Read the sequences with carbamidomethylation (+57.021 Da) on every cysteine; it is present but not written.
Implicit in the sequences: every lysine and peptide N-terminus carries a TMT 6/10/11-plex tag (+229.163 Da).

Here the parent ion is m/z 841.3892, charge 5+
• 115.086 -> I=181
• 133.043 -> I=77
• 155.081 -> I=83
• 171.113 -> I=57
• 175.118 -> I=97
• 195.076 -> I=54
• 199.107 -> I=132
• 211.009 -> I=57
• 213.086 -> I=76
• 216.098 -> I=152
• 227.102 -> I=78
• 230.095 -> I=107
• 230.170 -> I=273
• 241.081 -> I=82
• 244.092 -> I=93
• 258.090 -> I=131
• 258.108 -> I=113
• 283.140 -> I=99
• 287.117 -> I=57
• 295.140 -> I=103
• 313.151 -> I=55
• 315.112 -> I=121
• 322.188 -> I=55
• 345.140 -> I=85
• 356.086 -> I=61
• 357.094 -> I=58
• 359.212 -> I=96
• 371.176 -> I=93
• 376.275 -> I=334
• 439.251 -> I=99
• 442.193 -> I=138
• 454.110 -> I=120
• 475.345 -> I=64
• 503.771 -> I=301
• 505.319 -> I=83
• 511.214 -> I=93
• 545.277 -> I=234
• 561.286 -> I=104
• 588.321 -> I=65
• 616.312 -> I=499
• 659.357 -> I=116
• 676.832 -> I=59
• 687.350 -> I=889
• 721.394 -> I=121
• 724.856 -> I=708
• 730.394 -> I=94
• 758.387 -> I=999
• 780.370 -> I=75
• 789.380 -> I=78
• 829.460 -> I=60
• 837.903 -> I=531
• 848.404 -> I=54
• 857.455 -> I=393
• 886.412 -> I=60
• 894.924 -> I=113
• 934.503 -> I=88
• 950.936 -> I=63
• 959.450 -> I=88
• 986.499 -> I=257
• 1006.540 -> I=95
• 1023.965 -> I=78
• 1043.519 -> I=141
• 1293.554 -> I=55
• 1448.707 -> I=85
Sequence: EGEAAAVEGPCPSQESLSQEENPEPTEDERSEEK (0.99)
Modified residues: only the fixed ones; Formula: C166[13C]8H274N44[15N]2O72S; Intensity explained: 85%; Bonds covered: 20 of 33; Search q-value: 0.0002; Source protein: RNA N(6)-adenosine-methyltransferase METTL16 (METTL16, Q86W50); Protein positions: 438-471; Taxon: Homo sapiens; Observed mass: 4201.910 Da; Residues whose order the peaks leave open: G2-E3, P10-Q19, P25-E27, S31-E32
Ion assignments: b6+ = 758.39, b5+ = 687.35, y10++ = 724.86, y12++ = 837.90, b4+ = 616.31, b7+ = 857.46, y1+ = 376.28, y6++ = 503.77, whole tag = 230.17, b8+ = 986.50, b3+ = 545.28, int. SQ = 216.10, b9+ = 1043.52, int. PSQE = 442.19, int. PT = 199.11, int. PC = 258.09, int. GPC = 315.11, y4+ = 721.39, a5+ = 659.36, y13++ = 894.92, int. QE = 258.11, int. PC-CO = 230.10, y7++ = 561.29, int. PSQ-H2O = 295.14, y5++ = 439.25, b1+ = 359.21, y6+ = 1006.54, a6+ = 730.39, int. EN = 244.09, y14++ = 959.45, int. SQE = 345.14, y10+ = 1448.71, int. GP = 155.08, y2+ = 505.32, y15++ = 1023.97, y11++ = 789.38, int. PE = 227.10, imm C(cam) = 133.04, y11-H2O++ = 780.37, a4+ = 588.32, y14-NH3++ = 950.94, a7+ = 829.46, y13-NH3++ = 886.41, int. AV = 171.11, int. PSQ = 313.15

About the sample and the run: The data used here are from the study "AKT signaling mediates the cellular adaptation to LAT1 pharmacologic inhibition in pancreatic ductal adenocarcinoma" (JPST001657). The sample was taken from Homo sapiens. Experimental condition: strain: MIA PaCa-2; material: cells. Digestion enzyme: trypsin. Measurements were performed with Q Exactive as the instrument.